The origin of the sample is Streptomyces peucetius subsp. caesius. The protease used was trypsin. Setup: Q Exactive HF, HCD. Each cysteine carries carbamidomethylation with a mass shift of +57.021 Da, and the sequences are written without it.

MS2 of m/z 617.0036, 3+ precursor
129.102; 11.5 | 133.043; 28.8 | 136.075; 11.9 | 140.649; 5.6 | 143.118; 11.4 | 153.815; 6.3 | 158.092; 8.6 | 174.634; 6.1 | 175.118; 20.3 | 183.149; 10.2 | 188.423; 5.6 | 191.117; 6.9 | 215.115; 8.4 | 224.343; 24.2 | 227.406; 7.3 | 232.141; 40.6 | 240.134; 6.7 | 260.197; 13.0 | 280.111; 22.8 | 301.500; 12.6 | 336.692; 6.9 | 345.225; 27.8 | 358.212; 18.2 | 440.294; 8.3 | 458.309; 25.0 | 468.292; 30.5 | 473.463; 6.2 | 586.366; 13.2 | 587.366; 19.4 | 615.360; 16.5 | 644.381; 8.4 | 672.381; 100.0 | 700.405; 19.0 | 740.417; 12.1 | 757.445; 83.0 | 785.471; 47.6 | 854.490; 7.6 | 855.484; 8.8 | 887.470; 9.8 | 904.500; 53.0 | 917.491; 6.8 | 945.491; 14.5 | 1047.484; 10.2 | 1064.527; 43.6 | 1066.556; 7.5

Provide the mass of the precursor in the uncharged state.
Computed: 1847.989 Da. Method: (m/z − 1.00728) × 3.

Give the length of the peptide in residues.
Residues: 16.

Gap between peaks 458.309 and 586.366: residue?
Spacing 128.057 -> glutamine (Q), residue mass 128.059.

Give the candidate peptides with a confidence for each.
RTPLFGICFGNQLLGR (high, 99%)

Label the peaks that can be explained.
175.118 y1 +R, 232.141 y2 +G, 345.225 y3 +L, 458.309 y4 +L, 586.366 y5 +Q, 700.405 y6 +N, 757.445 y7 +G, 904.500 y8 +F, 1064.527 y9 +C, 468.292 b4, 615.360 b5 +F, 672.381 b6 +G, 336.692 b6²⁺, 785.471 b7 +I, 945.491 b8 +C, 158.092 y1-NH3, 215.115 y2-NH3, 440.294 y4-H2O, 740.417 y7-NH3, 887.470 y8-NH3, 1047.484 y9-NH3, 587.366 a5, 358.212 internal PLF, 133.043 imm(C(cam))

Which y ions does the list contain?
y1, y2, y3, y4, y5, y6, y7, y8 and y9.

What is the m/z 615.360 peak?
What appears at m/z 615.360 is b5, namely the first 5 residues (RTPLF), charge 1+.

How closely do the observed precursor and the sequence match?
Since the calculated m/z is 617.0016, the error works out to +3.3 ppm.